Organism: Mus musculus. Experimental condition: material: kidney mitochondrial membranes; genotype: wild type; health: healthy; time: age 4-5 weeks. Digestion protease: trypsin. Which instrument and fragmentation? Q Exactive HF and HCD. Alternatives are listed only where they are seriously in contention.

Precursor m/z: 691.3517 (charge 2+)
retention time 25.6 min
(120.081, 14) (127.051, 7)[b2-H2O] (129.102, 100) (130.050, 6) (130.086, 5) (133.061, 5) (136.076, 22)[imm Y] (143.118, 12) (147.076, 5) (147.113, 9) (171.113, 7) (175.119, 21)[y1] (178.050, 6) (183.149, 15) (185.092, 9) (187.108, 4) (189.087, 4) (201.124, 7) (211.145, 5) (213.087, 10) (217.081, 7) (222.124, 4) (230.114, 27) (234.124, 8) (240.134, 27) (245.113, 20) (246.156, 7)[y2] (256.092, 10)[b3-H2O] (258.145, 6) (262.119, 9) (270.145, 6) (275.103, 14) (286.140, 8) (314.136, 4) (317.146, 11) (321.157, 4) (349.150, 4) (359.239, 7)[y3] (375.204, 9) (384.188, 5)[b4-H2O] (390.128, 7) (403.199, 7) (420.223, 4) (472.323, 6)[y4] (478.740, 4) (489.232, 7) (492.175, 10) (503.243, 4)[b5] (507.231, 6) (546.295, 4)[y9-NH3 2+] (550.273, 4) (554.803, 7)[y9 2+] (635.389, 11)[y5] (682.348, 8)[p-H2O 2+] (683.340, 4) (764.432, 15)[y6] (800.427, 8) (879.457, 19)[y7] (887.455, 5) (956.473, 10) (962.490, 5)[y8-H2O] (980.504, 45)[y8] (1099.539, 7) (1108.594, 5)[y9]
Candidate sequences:
1. GSEKTDEYLLAR 0.99
Molecular formula: C59H96N16O22
Bonds covered: 9 of 11
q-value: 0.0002
Neutral mass: 1380.689 Da